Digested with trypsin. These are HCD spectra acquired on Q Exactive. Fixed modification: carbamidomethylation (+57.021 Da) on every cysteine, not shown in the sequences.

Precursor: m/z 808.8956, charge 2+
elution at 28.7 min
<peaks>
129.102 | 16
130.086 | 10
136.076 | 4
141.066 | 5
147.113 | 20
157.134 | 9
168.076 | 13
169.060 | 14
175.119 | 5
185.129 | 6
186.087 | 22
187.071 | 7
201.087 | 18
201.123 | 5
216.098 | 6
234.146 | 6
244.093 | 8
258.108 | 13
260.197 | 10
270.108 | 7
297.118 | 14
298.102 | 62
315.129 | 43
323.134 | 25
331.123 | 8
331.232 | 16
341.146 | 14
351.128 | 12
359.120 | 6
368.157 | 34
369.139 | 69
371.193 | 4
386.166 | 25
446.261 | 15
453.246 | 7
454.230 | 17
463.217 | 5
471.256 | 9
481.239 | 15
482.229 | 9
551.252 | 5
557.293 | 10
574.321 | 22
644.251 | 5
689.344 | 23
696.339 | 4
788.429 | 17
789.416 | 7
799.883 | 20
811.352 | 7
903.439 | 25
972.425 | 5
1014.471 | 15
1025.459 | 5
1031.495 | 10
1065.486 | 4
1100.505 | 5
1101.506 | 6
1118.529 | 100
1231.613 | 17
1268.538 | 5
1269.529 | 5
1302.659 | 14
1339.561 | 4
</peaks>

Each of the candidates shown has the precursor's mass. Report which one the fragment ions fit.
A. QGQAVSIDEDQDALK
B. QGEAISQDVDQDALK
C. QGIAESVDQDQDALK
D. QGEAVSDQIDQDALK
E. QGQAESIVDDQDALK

The answer is QGEAISQDVDQDALK, option B. Matching b and y ions: 7 for A, 14 for B, 9 for C, 11 for D and 8 for E.

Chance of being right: 0.99
Peak assignments: 147.113 (y_1) | 260.197 (y_2) | 331.232 (y_3) | 446.261 (y_4) | 574.321 (y_5) | 689.344 (y_6) | 903.439 (y_8) | 1031.495 (y_9) | 1118.529 (y_10) | 1231.613 (y_11) | 1302.659 (y_12) | 186.087 (b_2) | 315.129 (b_3) | 386.166 (b_4) | 129.102 (y_1-H2O) | 130.086 (y_1-NH3) | 557.293 (y_5-NH3) | 1014.471 (y_9-NH3) | 1101.506 (y_10-NH3) | 551.252 (y_10-NH3^2) | 168.076 (b_2-H2O) | 169.060 (b_2-NH3) | 297.118 (b_3-H2O) | 298.102 (b_3-NH3) | 368.157 (b_4-H2O) | 369.139 (b_4-NH3) | 481.239 (b_5-H2O) | 482.229 (b_5-NH3) | 811.352 (b_8-H2O) | 1025.459 (b_10-H2O) | 1268.538 (b_12-H2O) | 1269.529 (b_12-NH3) | 1339.561 (b_13-H2O) | 799.883 (precursor-H2O^2) | 157.134 (int(AI-CO)) | 185.129 (int(AI)) | 187.071 (int(GE)) | 201.087 (int(EA)) | 201.123 (int(IS)) | 216.098 (int(SQ)) | 244.093 (int(QD)) | 258.108 (int(GEA)) | 331.123 (int(SQD)) | 359.120 (int(DQD)) | 371.193 (int(GEAI))